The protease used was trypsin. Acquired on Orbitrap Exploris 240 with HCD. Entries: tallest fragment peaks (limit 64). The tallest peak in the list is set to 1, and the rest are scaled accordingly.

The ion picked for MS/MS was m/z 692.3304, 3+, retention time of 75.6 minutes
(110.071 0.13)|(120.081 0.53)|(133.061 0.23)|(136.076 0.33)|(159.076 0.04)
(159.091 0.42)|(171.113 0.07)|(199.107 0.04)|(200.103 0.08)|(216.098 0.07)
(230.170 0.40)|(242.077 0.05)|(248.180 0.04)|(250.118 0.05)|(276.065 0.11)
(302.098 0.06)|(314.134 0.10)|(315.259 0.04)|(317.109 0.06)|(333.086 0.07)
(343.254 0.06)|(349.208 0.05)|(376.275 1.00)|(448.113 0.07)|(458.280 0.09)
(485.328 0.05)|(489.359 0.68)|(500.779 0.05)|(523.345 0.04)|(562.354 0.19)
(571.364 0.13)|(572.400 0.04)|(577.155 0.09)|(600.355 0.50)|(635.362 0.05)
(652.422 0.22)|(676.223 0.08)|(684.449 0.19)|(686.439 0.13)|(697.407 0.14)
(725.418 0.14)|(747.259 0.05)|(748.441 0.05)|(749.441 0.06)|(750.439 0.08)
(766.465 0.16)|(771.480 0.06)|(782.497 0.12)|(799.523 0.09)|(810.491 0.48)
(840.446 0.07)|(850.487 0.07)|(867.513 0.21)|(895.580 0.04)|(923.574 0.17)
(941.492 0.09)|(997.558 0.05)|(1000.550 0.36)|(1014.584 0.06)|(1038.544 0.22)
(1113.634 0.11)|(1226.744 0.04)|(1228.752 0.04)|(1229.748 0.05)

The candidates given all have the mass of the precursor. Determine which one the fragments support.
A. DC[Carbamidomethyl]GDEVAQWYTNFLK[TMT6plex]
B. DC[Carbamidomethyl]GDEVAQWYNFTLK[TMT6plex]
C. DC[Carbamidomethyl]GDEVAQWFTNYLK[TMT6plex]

Answer: C

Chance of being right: 99%
Peak assignments:
| m/z | ion |
|---|---|
| 376.275 | y1+ +K[TMT6plex] |
| 489.359 | y2+ +L |
| 652.422 | y3+ +Y |
| 766.465 | y4+ +N |
| 867.513 | y5+ +T |
| 1014.584 | y6+ +F |
| 276.065 | b2+ +DC[Carbamidomethyl] |
| 333.086 | b3+ +G |
| 448.113 | b4+ +D |
| 577.155 | b5+ +E |
| 676.223 | b6+ +V |
| 747.259 | b7+ +A |
| 749.441 | y4-NH3+ |
| 850.487 | y5-NH3+ |
| 997.558 | y6-NH3+ |
| 171.113 | int. VA |
| 200.103 | int. AQ |
| 216.098 | int. TN |
| 302.098 | int. GDE |
| 120.081 | immonium F |
| 136.076 | immonium Y |
| 159.091 | immonium W |
| 230.170 | intact tag |